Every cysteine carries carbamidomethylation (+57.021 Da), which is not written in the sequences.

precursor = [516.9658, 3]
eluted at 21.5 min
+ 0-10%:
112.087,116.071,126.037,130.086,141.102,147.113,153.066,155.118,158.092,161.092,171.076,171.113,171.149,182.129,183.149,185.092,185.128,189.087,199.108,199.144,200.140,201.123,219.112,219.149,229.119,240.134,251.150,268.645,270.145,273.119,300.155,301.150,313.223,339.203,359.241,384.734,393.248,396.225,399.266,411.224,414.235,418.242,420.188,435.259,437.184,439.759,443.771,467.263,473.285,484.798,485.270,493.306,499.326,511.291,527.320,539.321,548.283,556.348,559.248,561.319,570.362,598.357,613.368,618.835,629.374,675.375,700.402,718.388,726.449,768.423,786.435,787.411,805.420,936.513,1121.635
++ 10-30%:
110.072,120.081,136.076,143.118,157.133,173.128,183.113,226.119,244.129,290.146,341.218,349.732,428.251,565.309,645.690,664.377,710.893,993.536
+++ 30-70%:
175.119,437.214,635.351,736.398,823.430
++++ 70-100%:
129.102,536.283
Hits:
  KALDKGISTVVFDR - confident, 99%
Chemical formula: C69H117N19O21; Theoretical neutral mass: 1547.8671 Da; Precursor error: +5.4 ppm; Intensity explained: 63%; Cleavages seen: 13 of 13; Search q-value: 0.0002; Species: Roseburia intestinalis; Neutral mass: 1547.876 Da; Stretches of unproven order: none
Ions assigned:
* 112.09 = immonium R-NH3
* 120.08 = immonium F
* 143.12 = internal GI-CO
* 157.13 = internal AL-CO
* 158.09 = y(1)-NH3
* 161.09 = internal ST-CO
* 171.08 = internal ST-H2O
* 171.11 = internal GI
* 171.15 = internal VV-CO
* 173.13 = internal IS-CO
* 175.12 = y(1)
* 182.13 = b(2)-H2O
* 183.11 = b(2)-NH3
* 185.13 = internal AL
* 189.09 = internal ST
* 199.14 = internal VV
* 200.14 = b(2)
* 201.12 = internal IS
* 219.11 = y(3)^2
* 229.12 = internal LD
* 244.13 = internal DK
* 268.65 = y(4)^2
* 273.12 = y(2)-NH3
* 290.15 = y(2)
* 300.16 = internal ALD
* 301.15 = internal DKG
* 313.22 = b(3)
* 411.22 = b(4)-NH3
* 414.24 = internal LDKG
* 420.19 = y(3)-NH3
* 428.25 = b(4)
* 437.21 = y(3)
* 511.29 = parent-NH3^3
* 536.28 = y(4)
* 539.32 = b(5)-NH3
* 556.35 = b(5)
* 561.32 = y(10)^2
* 613.37 = b(6)
* 618.84 = y(11)^2
* 635.35 = y(5)
* 675.38 = y(12)^2
* 710.89 = y(13)^2
* 718.39 = y(6)-H2O
* 726.45 = b(7)
* 736.40 = y(6)
* 805.42 = y(7)-H2O
* 823.43 = y(7)
* 936.51 = y(8)
* 993.54 = y(9)
* 1121.64 = y(10)

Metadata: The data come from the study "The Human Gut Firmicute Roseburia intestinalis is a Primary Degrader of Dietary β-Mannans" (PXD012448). In terms of species, the sample is from Roseburia intestinalis L1-82. Mid-exponential cultures; bead-beating lysis, TCA precipitation, SDS-PAGE cut into five slices, in-gel tryptic digestion, C18 ZipTip desalting; nanoLC-MS/MS on Q Exactive; MaxQuant label-free quantification. Conditions of this sample: strain: L1-82; genome: PRJNA30005; medium: YCFA with 0.5% acetylated galactoglucomannan; time: mid-exponential phase. Digested with trypsin. The instrument was Q Exactive, and the fragmentation method was HCD.